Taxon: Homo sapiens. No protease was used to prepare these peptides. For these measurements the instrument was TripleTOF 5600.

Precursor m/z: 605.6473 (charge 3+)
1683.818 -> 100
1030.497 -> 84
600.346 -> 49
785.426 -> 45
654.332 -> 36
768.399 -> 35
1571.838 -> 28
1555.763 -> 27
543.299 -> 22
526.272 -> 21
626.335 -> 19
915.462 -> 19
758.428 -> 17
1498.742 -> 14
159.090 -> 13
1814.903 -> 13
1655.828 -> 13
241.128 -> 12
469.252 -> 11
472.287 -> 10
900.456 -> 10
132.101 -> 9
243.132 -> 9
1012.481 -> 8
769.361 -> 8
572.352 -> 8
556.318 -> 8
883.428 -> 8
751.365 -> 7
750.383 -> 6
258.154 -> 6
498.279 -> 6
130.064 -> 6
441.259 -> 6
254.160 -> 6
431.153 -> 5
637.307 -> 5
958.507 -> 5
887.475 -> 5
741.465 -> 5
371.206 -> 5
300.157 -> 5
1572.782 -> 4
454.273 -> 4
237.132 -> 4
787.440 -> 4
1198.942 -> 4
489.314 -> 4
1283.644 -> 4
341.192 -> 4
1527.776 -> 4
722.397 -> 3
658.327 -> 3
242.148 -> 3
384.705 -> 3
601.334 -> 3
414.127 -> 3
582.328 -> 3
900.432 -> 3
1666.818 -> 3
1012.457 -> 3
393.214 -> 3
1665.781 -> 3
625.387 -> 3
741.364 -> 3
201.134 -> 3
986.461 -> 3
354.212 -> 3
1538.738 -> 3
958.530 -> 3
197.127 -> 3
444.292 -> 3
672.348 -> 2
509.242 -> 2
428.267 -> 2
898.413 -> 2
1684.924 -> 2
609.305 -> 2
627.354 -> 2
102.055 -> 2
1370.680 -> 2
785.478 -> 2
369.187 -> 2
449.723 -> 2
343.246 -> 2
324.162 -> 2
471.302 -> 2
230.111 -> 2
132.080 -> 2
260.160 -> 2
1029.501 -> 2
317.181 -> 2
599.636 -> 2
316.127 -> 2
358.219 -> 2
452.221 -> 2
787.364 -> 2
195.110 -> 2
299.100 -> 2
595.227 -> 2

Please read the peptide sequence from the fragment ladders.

The 3+ precursor ion, m/z 605.6473, has neutral mass 1813.920 Da.

The y ladder begins at 19.018 (water plus a proton) and is read from the C-terminus:
y1 132.101: +113.083 = L/I
y2 260.160: +128.059 = Q
y3 317.181: +57.021 = G
y 785.426: +468.245 = an open gap
y 900.456: +115.030 = D
y 1029.501: +129.045 = E
Delta mass, final y ion to intact peptide (MH+): 785.43 = an open gap

Start at 1.007 (a proton) and follow the b series from the N-terminus:
b2 258.154: +257.147 = tentatively E + K, or R + T, order unknown
b4 472.287: +214.133 = tentatively L/I + T, order unknown
b5 600.346: +128.059 = Q
b7 915.462: +315.116 = tentatively E + W, order unknown
b8 1030.497: +115.035 = D
b10 1283.644: +253.147 = tentatively P + R, order unknown
b11 1370.680: +87.036 = S
b12 1498.742: +128.062 = Q
b13 1555.763: +57.021 = G
b14 1683.818: +128.055 = Q
(MH+ - H2O) less the final b ion: 113.10 = L/I

The complement of y 1029.501 lies 186.09 from b 600.346: W

Result: [257.147 Da][214.133 Da]QWED[253.147 Da]SQGQL, incomplete where a mass is shown. I and L are not distinguished.

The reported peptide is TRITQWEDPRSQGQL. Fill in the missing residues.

- TR: calculated 257.149, observed 257.147
- IT: calculated 214.132, observed 214.133
- PR: calculated 253.154, observed 253.147
Its calculated mass is 1813.907 Da, and the precursor gives 1813.920.

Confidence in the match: 99%
Peak annotations: imm. E = 102.055, y1+ = 132.101, imm. W = 159.090, internal-TQ = 230.111, b2-NH3+ = 241.128, y2-H2O+ = 242.148, y2-NH3+ = 243.132, internal-PR = 254.160, b2+ = 258.154, y2+ = 260.160, y3-NH3+ = 300.157, internal-WE = 316.127, y3+ = 317.181, internal-PRS = 341.192, a3+ = 343.246, b3-NH3+ = 354.212, internal-DPR = 369.187, b6-H2O++ = 384.705, y7++ = 393.214, internal-WED = 431.153, a4+ = 444.292, b7-NH3++ = 449.723, b4-H2O+ = 454.273, internal-PRSQ = 469.252, b4+ = 472.287, internal-PRSQG = 526.272, a5+ = 572.352, b5-H2O+ = 582.328, precursor-H2O+++ = 599.636, b5+ = 600.346, internal-PRSQGQ = 654.332, b12-NH3++ = 741.364, y7+ = 785.426, y8-NH3+ = 883.428, a7+ = 887.475, y8+ = 900.456, b7+ = 915.462, b8-H2O+ = 1012.481, y9+ = 1029.501, b8+ = 1030.497, b10+ = 1283.644, b11+ = 1370.680, b12+ = 1498.742, a13+ = 1527.776, b13-NH3+ = 1538.738, b13+ = 1555.763, a14+ = 1655.828, b14-H2O+ = 1665.781, b14-NH3+ = 1666.818, b14+ = 1683.818, precursor+ = 1814.903